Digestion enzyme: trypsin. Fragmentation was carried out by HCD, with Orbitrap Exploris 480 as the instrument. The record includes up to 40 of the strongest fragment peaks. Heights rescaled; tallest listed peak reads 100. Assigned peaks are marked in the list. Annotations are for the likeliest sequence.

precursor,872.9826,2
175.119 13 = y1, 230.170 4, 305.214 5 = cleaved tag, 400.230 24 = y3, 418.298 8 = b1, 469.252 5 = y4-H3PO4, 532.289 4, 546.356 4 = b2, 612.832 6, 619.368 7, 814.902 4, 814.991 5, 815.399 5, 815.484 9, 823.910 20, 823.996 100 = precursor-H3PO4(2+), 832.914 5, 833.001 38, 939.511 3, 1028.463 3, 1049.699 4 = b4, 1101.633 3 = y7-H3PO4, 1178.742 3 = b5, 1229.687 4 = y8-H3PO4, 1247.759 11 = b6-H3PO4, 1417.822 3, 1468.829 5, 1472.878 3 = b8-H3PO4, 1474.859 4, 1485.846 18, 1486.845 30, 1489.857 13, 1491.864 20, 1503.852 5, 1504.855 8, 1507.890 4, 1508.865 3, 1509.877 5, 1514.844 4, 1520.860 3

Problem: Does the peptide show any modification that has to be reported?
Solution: Reportable modification: yes; a TMTpro tag on the N-terminus, a TMTpro tag on K4 and phosphorylation on S6.

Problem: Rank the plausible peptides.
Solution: (tmtpro)-LQAK(tmtpro)ES(ph)PQR
Probability: 99%